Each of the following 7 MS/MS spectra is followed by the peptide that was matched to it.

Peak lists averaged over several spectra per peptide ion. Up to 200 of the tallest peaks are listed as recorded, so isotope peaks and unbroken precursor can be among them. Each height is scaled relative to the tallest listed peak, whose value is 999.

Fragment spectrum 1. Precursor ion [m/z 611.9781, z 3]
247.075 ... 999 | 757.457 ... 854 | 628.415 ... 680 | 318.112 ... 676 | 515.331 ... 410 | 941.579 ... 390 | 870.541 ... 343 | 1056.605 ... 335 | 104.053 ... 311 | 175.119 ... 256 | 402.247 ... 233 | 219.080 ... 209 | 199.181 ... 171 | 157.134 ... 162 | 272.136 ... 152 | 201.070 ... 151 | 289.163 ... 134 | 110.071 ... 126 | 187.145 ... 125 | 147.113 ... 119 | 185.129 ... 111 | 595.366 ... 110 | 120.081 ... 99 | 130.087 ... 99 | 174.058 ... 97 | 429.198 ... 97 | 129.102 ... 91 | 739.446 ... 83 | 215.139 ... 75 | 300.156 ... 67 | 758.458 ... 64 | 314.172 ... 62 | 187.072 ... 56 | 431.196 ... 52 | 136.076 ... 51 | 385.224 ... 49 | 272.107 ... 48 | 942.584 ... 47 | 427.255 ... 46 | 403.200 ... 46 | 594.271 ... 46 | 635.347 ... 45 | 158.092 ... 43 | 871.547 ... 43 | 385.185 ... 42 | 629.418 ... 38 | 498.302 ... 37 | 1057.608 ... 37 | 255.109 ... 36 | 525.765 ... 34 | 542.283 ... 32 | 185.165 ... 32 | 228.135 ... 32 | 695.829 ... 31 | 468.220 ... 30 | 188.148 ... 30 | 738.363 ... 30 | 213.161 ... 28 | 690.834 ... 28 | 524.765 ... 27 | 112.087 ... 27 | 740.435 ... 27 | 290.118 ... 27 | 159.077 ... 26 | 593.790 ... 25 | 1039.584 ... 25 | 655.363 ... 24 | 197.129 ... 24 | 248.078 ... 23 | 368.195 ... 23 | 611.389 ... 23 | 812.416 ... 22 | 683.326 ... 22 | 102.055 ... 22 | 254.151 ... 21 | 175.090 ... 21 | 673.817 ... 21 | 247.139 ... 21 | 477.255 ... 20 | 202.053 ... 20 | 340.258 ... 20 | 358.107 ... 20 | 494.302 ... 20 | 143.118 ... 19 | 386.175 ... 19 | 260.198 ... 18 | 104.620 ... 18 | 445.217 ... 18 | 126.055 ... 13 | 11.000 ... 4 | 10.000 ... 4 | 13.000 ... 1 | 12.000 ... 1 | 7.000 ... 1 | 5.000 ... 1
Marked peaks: y1+ = 175.119; y2+ = 289.163; y3+ = 402.247; y4+ = 515.331; y5+ = 628.415; y6+ = 757.457; y7+ = 870.541; y8+ = 941.579; y9+ = 1056.605; b3+ = 290.118; y1-NH3+ = 158.092; y2-NH3+ = 272.136; y3-NH3+ = 385.224; y4-NH3+ = 498.302; y6-H2O+ = 739.446; y6-NH3+ = 740.435; y9-NH3+ = 1039.584; b3-H2O+ = 272.107; internal AL-CO = 157.134; internal TG = 159.077; internal AL = 185.129; internal DA = 187.072; internal IN = 228.135; internal DAL = 300.156; internal ALE = 314.172; internal LLI = 340.258; internal ALEL = 427.255; internal DALE = 429.198; imm E = 102.055; imm M = 104.053; imm R-NH3 = 112.087; y5+ iso1 = 629.418; y6+ iso1 = 758.458; y7+ iso1 = 871.547; y8+ iso1 = 942.584; y9+ iso1 = 1057.608
Call: MTGVNQM(ox)DALELLINR - very strong, 98%
Calculated mass: 1832.9125 Da
Order not shown by the fragments: M1-G3, V4-M7

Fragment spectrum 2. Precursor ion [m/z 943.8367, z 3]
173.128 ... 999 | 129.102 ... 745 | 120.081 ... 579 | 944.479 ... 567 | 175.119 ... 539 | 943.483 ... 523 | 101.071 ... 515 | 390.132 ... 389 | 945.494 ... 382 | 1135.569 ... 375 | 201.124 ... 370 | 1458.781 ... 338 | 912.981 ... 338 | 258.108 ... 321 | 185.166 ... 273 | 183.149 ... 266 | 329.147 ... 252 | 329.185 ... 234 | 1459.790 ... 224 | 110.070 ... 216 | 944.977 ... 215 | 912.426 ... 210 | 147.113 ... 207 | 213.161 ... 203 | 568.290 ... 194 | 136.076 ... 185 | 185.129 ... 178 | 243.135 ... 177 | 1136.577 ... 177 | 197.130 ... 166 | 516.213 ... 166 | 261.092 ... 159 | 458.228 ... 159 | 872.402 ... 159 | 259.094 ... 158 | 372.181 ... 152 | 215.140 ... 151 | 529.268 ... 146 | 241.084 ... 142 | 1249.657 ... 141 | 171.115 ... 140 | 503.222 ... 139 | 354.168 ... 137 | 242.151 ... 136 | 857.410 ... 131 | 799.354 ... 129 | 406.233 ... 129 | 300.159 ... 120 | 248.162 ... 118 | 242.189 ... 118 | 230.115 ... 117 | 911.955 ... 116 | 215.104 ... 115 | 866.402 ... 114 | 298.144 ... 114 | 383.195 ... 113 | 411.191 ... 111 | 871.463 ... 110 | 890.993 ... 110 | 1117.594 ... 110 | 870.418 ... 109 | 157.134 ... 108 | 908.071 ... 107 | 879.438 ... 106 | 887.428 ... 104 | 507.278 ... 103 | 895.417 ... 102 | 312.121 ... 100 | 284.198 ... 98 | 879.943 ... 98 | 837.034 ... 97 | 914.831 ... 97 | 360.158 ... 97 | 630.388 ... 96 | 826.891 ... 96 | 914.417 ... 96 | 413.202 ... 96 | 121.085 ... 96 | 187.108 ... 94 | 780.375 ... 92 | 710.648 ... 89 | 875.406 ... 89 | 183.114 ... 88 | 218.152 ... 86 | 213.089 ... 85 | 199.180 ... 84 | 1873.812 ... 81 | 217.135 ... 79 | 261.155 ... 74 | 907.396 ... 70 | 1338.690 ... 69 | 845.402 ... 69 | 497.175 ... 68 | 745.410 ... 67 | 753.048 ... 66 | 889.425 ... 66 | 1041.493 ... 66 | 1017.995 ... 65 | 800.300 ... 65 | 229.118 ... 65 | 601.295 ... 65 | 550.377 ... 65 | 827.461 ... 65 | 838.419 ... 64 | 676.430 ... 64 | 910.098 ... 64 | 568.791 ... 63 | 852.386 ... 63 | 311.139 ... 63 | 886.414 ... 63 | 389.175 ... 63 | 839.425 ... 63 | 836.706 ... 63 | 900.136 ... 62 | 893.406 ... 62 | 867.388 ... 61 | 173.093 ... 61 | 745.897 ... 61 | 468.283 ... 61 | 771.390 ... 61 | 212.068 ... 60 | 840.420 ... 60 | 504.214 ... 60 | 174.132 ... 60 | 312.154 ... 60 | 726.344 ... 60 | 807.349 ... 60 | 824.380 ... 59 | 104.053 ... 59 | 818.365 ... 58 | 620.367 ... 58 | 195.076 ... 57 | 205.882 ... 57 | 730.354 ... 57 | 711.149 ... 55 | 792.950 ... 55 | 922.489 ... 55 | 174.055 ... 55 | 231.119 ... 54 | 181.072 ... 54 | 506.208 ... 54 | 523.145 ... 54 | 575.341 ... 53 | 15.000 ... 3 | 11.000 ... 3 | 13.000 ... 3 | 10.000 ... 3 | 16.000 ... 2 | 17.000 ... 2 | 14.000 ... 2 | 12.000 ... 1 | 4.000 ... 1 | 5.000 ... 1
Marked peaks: y1+ = 147.113; y2+ = 248.162; y4+ = 406.233; y5+ = 507.278; y6+ = 620.367; y7+ = 838.419; y10+ = 1135.569; y10++ = 568.290; y13+ = 1458.781; y24+++ = 914.831; b2+ = 201.124; b3+ = 329.185; b4+ = 458.228; b5+ = 529.268; y1-H2O+ = 129.102; b2-H2O+ = 183.114; b3-NH3+ = 312.154; b8-H2O+ = 870.418; a2+ = 173.128; internal PAE = 298.144; internal EAV = 300.159; internal QEA-H2O = 311.139; internal QEA = 329.147; internal EEI-H2O = 354.168; internal VME = 360.158; internal EEI = 372.181; internal MEE = 390.132; internal MEEI = 503.222; internal PAEW(diox) = 516.213; internal PAEW(diox)LT = 730.354; imm Q = 101.071; imm M = 104.053; a2+ iso1 = 174.132; y10++ iso1 = 568.791; y7+ iso1 = 839.425; y7+ iso2 = 840.420; y10+ iso1 = 1136.577; y13+ iso1 = 1459.790
Call: SLQEAVMEEIIKPILPAEW(diox)LTSATK - strong, 90%
Calculated mass: 2828.4881 Da
Order not shown by the fragments: V6-K12, P13-L15, P16-E18, S22-A23

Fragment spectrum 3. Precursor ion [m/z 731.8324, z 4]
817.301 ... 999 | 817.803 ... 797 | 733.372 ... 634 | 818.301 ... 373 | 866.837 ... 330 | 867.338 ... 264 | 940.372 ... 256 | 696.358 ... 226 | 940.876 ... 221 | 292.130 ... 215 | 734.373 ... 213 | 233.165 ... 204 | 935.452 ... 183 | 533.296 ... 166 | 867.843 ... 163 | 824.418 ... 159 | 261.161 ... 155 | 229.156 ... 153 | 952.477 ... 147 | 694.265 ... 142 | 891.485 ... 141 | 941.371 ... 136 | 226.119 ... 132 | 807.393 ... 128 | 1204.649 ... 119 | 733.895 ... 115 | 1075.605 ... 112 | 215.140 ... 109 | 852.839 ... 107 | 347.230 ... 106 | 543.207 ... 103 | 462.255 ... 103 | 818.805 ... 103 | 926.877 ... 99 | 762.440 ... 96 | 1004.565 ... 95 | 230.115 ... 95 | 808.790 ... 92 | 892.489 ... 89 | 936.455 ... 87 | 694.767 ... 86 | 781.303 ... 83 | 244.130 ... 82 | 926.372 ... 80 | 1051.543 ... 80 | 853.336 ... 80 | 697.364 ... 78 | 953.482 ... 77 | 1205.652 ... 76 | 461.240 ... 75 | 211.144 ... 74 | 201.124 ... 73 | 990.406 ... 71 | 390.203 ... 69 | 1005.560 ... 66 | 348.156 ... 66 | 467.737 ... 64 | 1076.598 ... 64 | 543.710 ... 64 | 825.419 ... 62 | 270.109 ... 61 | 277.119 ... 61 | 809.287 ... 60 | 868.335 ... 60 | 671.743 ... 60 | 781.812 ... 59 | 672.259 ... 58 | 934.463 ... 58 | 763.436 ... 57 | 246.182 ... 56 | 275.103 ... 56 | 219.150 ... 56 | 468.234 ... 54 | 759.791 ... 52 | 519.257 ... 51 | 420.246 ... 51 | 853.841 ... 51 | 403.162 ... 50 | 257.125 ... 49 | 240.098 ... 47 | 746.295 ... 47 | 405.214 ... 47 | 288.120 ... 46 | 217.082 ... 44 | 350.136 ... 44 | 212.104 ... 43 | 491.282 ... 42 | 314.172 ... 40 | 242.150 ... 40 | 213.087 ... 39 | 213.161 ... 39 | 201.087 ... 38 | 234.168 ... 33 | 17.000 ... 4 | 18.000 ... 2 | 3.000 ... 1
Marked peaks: y2+ = 246.182; y3+ = 347.230; y4+ = 462.255; y5+ = 533.296; y6+ = 696.358; y7+ = 824.418; y8+ = 952.477; y9+ = 1051.543; b2+ = 292.130; b3+ = 405.214; b4+ = 519.257; y2-NH3+ = 229.156; y7-NH3+ = 807.393; y8-H2O+ = 934.463; y8-NH3+ = 935.452; y8-H2O++ = 467.737; b2-NH3+ = 275.103; internal ADT-H2O = 270.109; internal ADT = 288.120; internal YAD = 350.136; internal DVFV = 461.240; y8-H2O++ iso1 = 468.234; y6+ iso1 = 697.364; y7+ iso1 = 825.419; y8-NH3+ iso1 = 936.455; y8+ iso1 = 953.482
Call: YQLNPQGM(ox)DTSNM(ox)DVFVQQYADTVK - strong, 85%; none of these - very weak, 15%
Calculated mass: 2923.3004 Da
Order not shown by the fragments: Y1-Q2, P5-F16, V24-K25

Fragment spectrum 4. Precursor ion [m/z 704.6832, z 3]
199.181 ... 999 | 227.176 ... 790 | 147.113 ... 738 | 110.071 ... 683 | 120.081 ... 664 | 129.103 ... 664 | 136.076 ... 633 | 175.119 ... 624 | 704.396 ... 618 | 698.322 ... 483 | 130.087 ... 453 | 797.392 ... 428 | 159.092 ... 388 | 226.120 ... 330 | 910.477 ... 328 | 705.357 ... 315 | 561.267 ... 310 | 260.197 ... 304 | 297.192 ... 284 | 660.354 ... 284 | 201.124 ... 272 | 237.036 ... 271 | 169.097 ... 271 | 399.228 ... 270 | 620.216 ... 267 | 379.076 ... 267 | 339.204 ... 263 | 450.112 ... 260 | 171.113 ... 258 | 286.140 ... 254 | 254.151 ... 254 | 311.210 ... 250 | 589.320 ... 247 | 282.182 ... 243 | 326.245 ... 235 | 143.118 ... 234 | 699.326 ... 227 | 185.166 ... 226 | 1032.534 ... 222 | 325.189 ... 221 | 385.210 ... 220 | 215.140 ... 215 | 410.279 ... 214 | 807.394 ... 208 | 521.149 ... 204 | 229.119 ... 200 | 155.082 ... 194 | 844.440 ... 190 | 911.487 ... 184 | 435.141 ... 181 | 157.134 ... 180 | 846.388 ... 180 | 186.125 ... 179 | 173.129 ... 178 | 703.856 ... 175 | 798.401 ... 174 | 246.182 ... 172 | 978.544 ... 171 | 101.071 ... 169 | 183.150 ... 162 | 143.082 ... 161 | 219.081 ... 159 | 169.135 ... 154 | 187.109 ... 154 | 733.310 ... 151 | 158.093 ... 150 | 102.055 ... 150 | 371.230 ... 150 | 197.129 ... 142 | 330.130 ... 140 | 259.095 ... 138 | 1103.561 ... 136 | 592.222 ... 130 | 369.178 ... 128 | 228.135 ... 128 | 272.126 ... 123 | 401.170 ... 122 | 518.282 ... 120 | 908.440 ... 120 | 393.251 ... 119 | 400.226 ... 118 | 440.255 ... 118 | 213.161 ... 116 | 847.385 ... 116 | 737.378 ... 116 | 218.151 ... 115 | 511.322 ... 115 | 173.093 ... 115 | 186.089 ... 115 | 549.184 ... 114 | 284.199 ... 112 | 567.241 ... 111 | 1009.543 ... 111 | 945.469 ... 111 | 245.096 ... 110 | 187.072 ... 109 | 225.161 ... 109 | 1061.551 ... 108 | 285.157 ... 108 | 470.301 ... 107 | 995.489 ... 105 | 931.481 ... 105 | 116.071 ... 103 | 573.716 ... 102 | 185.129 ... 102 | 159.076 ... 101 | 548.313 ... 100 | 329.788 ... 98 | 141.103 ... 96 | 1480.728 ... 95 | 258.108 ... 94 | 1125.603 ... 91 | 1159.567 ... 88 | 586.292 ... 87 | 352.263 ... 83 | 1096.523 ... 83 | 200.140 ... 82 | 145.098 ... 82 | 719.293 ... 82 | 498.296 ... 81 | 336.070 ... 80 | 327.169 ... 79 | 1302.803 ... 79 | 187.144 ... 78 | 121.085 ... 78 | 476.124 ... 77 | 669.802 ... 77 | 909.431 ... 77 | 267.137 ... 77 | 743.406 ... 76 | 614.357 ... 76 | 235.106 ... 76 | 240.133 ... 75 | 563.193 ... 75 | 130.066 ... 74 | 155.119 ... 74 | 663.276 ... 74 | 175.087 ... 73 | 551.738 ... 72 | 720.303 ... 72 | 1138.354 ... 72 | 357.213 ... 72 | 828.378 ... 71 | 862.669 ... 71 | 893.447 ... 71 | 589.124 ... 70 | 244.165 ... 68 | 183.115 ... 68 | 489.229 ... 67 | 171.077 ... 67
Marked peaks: y1+ = 147.113; y2+ = 260.197; y4+ = 518.282; y5+ = 589.320; y6+ = 660.354; y7+ = 807.394; y8+ = 908.440; y10+ = 1096.523; y1-H2O+ = 129.103; y1-NH3+ = 130.087; y3-H2O+ = 371.230; y8-CH4SO+ = 844.440; y9-CH4SO+ = 931.481; y9-H2O++ = 489.229; y10-CH4SO+ = 1032.534; y11-CH4SO+ = 1103.561; imm E = 102.055; y8+ iso1 = 909.431
Call: (bz)-IIVAC(cam)GGAVATSTM(ox)AAEEIK - very strong, 99%
Calculated mass: 2111.0279 Da
Order not shown by the fragments: I1-A10, T11-S12

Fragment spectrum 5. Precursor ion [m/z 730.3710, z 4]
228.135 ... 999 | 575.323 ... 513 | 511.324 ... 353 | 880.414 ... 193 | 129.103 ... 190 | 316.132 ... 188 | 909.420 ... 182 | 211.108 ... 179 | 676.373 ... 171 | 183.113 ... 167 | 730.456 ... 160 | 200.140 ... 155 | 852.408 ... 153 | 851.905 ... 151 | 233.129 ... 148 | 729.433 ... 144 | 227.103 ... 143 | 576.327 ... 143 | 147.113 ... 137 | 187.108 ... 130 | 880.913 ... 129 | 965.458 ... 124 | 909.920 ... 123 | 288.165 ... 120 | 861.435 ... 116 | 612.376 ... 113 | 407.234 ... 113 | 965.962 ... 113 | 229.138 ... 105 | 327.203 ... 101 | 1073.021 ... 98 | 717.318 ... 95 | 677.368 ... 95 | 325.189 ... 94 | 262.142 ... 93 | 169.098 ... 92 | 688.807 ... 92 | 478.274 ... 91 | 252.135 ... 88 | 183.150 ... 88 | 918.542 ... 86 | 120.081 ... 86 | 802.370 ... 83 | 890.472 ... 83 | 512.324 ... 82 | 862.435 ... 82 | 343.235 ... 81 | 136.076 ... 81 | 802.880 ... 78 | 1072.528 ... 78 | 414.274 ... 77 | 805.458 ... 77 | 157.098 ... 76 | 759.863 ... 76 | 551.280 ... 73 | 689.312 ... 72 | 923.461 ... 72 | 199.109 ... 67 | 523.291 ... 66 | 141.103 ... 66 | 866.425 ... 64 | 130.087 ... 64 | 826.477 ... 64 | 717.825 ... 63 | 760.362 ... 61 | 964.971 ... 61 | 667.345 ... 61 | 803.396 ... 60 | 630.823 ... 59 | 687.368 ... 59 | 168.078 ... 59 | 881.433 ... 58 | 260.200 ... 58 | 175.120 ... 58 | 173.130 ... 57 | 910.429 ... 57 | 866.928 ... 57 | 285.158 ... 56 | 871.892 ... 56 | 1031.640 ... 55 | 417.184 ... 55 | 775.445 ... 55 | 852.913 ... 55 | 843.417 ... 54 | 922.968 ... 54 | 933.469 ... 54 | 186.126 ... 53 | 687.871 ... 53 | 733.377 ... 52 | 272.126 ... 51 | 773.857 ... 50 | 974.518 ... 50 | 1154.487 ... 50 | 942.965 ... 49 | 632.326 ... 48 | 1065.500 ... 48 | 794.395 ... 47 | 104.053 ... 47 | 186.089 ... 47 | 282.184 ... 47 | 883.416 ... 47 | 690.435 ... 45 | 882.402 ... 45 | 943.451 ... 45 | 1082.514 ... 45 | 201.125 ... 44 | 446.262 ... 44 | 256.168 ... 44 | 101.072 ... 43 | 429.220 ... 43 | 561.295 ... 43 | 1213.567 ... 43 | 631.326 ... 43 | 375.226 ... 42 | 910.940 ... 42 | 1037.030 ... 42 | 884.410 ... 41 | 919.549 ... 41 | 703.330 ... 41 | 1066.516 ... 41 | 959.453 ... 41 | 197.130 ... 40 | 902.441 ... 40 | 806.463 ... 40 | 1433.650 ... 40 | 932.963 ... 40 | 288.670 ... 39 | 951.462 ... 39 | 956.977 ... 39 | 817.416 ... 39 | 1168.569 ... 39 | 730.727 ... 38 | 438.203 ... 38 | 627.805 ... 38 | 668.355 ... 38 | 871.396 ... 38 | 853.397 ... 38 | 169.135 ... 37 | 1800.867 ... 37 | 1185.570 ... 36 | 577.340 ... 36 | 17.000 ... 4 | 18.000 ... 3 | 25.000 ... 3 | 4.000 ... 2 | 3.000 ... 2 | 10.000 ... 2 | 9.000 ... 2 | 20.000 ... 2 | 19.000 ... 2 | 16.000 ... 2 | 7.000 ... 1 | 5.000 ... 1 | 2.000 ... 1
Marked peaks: y1+ = 147.113; y2+ = 260.200; y3+ = 407.234; y4+ = 478.274; y5+ = 575.323; y5++ = 288.165; y6+ = 676.373; y7+ = 775.445; y8+ = 890.472; y18++ = 964.971; b2+ = 228.135; b3+ = 327.203; b6+ = 667.345; y1-H2O+ = 129.103; y1-NH3+ = 130.087; y3-CH4SO+ = 343.235; y4-CH4SO+ = 414.274; y5-CH4SO+ = 511.324; y5-CH4SO++ = 256.168; y6-CH4SO+ = 612.376; y8-CH4SO+ = 826.477; y18-CH4SO++ = 932.963; b2-NH3+ = 211.108; a2+ = 200.140; internal GVD = 272.126; internal PAM(ox) = 316.132; internal NPI = 325.189; internal TPAM(ox) = 417.184; internal PAM(ox)L = 429.220; internal PENP = 438.203; internal PENPI = 551.280; imm M = 104.053; imm Y = 136.076; b2+ iso1 = 229.138; y5++ iso1 = 288.670; y5-CH4SO+ iso1 = 512.324; y5+ iso1 = 576.327; y5+ iso2 = 577.340; b6+ iso1 = 668.355; y6+ iso1 = 677.368; y18-CH4SO++ iso1 = 933.469; y18++ iso1 = 965.458; y18++ iso2 = 965.962
Call: LNVPENPIIPYIEGDGIGVDVTPAM(ox)LK, carrying a potassium ion in place of a proton (+37.956 Da) at an undetermined site - strong, 90%

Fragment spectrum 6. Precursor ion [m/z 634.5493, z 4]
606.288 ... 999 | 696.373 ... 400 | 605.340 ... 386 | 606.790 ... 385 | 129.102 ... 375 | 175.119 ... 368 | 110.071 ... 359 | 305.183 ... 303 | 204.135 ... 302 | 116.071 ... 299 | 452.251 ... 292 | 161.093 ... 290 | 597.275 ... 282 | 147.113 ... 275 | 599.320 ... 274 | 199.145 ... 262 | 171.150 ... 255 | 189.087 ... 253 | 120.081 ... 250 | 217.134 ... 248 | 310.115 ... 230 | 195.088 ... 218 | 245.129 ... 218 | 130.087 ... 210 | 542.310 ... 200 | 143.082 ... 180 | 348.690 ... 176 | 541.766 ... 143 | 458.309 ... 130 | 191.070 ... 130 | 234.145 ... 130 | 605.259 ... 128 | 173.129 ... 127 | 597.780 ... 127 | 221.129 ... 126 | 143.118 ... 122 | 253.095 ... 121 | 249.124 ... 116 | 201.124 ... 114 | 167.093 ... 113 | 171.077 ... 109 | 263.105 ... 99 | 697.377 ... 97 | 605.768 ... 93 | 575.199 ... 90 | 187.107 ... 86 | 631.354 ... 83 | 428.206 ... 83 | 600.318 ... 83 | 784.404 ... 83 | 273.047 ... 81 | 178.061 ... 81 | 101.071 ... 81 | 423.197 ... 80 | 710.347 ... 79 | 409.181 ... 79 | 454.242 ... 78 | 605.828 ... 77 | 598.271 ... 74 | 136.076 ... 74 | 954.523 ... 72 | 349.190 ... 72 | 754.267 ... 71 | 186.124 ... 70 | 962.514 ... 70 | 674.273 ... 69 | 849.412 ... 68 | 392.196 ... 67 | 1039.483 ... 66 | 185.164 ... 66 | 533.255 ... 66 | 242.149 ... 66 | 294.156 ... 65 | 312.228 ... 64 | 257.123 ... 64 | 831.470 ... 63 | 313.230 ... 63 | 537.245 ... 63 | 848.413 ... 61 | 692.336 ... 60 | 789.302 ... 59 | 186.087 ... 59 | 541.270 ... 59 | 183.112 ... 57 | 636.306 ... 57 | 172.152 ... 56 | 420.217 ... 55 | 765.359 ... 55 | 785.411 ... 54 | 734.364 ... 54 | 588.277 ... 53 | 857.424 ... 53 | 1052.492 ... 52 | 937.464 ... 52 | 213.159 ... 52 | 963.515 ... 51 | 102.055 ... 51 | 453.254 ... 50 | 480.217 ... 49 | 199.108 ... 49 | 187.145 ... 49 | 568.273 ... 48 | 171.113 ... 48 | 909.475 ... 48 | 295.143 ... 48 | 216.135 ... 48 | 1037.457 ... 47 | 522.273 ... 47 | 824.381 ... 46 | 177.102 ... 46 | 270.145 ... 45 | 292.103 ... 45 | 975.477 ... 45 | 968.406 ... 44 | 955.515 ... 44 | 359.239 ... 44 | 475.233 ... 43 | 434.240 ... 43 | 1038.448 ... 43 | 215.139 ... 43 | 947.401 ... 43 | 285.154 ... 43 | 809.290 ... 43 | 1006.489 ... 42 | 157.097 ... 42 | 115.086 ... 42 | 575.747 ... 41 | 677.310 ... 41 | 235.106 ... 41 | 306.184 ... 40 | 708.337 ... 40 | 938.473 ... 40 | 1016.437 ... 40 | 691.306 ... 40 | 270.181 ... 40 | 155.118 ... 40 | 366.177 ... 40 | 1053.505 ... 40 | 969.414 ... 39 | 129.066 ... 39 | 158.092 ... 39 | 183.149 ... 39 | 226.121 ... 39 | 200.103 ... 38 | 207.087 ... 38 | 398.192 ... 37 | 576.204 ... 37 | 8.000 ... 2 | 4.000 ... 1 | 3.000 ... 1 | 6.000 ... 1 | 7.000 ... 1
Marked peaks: y1+ = 147.113; y2+ = 204.135; y3+ = 305.183; y4+ = 452.251; y5+ = 599.320; y6+ = 696.373; y6++ = 348.690; b2+ = 189.087; b7+ = 710.347; y1-H2O+ = 129.102; y1-NH3+ = 130.087; y2-H2O+ = 186.124; y2-NH3+ = 187.107; y4-H2O+ = 434.240; b2-H2O+ = 171.077; b3-H2O+ = 270.145; b7-H2O+ = 692.336; b13-NH3++ = 691.306; a2+ = 161.093; internal VGH = 294.156; internal GHD = 310.115; internal HDL = 366.177; internal PFF = 392.196; internal VGHD = 409.181; internal GHDL = 423.197; internal VC(cam)SK = 475.233; internal HDLN = 480.217; imm H = 110.071; imm F = 120.081; y3+ iso1 = 306.184; y6++ iso1 = 349.190; y4+ iso1 = 453.254; y5+ iso1 = 600.318; y6+ iso1 = 697.377
Call: STVGHDLNLDVC(cam)SKC(cam)H(ox)PFFTGK - very strong, 98%
Calculated mass: 2534.1682 Da
Order not shown by the fragments: S1-T2, V3-L7, N8-H16

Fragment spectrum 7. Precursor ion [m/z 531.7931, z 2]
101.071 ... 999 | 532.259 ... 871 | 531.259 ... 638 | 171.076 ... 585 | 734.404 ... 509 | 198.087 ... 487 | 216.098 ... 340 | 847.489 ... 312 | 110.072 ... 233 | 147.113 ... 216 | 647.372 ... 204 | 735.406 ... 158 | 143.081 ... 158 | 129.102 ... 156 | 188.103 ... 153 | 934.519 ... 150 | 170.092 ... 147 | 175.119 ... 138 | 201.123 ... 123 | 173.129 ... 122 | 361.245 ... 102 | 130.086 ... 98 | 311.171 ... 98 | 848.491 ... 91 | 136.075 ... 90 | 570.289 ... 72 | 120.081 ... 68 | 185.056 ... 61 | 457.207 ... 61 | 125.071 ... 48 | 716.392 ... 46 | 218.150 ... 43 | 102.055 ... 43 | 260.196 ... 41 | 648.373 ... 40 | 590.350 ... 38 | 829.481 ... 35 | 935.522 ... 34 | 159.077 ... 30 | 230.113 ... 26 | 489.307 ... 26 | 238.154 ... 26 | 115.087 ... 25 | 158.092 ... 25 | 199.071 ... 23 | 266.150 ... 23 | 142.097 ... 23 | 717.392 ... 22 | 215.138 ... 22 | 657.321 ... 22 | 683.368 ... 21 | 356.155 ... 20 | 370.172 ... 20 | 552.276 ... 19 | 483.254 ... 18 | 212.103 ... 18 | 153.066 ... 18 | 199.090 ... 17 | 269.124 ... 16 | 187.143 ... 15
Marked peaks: y1+ = 147.113; y2+ = 260.196; y3+ = 361.245; y4+ = 489.307; y5+ = 590.350; y6+ = 647.372; y7+ = 734.404; y8+ = 847.489; y9+ = 934.519; b2+ = 216.098; y1-H2O+ = 129.102; y1-NH3+ = 130.086; y7-H2O+ = 716.392; y8-H2O+ = 829.481; b2-H2O+ = 198.087; b3-H2O+ = 311.171; a1+ = 101.071; a2+ = 188.103; internal GT = 159.077; internal SL-CO = 173.129; internal TI-CO = 187.143; internal SL = 201.123; internal TQ-H2O = 212.103; internal TI = 215.138; internal TQ = 230.113; b2-H2O+ iso1 = 199.090; y6+ iso1 = 648.373; y7-H2O+ iso1 = 717.392; y7+ iso1 = 735.406; y8+ iso1 = 848.491; y9+ iso1 = 935.522
Call: (cam)-ASLSGTQTIK - very strong, 99%
Calculated mass: 1061.5717 Da
Order not shown by the fragments: none

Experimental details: Sample origin: Escherichia coli. MS/MS fragmentation: HCD.